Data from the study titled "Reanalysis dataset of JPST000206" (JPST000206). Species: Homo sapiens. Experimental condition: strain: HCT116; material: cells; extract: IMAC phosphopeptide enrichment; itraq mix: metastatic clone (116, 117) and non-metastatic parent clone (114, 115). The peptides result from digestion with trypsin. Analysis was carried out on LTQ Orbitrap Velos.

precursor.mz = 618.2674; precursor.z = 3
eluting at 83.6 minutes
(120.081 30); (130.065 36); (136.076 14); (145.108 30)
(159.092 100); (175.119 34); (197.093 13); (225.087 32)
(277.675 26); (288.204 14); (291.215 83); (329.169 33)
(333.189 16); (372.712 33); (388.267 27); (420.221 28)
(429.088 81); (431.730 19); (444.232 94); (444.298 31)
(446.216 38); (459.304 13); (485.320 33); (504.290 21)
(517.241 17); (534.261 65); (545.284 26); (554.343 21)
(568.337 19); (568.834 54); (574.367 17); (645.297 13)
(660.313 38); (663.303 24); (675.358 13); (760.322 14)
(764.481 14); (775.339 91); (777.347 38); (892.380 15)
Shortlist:
1. (itraq4)-WDVDDWDNENSSAR, almost certain, 99%
Error: +1.2 ppm
Matched intensity: 43%
Bonds covered: 11 of 13
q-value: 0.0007
Taxon: Homo sapiens
Precursor neutral mass: 1851.780 Da
Fragment ions: {"y1": 175.119, "y3": 333.189, "y4": 420.221, "y5": 534.261, "y6": 663.303, "y7": 777.347, "y8": 892.380, "b2": 446.216, "b3": 545.284, "b4": 660.313, "b5": 775.339, "y5-NH3": 517.241, "y6-H2O": 645.297, "y7-NH3": 760.322, "immonium W": 159.092, "tag ion": 145.108}